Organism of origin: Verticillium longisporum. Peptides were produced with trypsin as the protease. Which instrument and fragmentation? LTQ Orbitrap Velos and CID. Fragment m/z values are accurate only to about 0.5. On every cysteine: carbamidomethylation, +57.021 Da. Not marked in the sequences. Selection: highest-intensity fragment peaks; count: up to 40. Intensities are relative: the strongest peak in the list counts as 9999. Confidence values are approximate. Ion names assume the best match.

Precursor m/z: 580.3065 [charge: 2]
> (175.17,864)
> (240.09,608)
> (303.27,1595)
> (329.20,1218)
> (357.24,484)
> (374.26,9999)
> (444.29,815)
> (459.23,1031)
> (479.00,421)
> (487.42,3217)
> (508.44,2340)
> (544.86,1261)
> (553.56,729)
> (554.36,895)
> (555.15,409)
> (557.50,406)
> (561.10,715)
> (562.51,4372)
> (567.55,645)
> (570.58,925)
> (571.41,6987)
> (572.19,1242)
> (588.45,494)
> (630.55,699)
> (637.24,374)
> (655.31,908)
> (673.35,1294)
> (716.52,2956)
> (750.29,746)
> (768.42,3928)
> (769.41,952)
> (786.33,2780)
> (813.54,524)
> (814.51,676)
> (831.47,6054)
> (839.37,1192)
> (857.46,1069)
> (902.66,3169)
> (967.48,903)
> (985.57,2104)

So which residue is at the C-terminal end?
R = arginine.

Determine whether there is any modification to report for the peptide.
No, nothing to report.

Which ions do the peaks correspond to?
y1 +R 175.17, y2 +Q 303.27, y3 +A 374.26, y4 +I 487.42, y5 +T 588.45, y6 +Q 716.52, y7 +D 831.47, y8 +A 902.66, y9++ +L 508.44, b4 329.20, b5 +D 444.29, b7 +QT 673.35, b8 +I 786.33, b9 +A 857.46, b10 +Q 985.57, y3-NH3 357.24, y7-H2O 813.54, y7-NH3 814.51, b3-H2O 240.09, b6-H2O 554.36, b7-H2O 655.31, b8-H2O 768.42, b9-H2O 839.37, b10-H2O 967.48, p-H2O++ 571.41

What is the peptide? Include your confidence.
GSLADQTIAQR - 0.99

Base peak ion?
m/z 374.26 is identified as y3, representing the last 3 residues (AQR), charge 1+.

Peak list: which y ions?
y1, y2, y3, y4, y5, y6, y7, y8 and y9.

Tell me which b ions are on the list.
b4, b5, b7, b8, b9 and b10.